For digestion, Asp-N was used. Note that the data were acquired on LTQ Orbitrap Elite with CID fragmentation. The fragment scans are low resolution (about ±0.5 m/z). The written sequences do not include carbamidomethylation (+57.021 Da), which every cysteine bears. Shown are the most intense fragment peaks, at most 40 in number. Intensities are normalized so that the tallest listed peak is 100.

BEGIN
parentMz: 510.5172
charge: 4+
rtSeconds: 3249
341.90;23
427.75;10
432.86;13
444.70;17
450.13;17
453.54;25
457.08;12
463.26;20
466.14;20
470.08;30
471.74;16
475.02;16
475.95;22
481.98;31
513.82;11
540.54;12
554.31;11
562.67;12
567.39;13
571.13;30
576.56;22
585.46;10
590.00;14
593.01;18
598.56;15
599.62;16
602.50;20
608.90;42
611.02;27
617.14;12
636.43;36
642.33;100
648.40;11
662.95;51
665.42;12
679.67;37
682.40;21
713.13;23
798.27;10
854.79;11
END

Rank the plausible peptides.
DTISRHGSATPPHPPKIMP (99%)

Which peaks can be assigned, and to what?
585.46 (y5), 682.40 (y6), 341.90 (y6(2+)), 571.13 (y16(3+)), 427.75 (b8(2+)), 463.26 (b9(2+)), 513.82 (b10(2+)), 562.67 (b11(2+)), 611.02 (b12(2+)), 679.67 (b13(2+)), 567.39 (y5-18), 642.33 (y18(3+) or b18(3+)), 665.42 (y13(2+) or y6-17)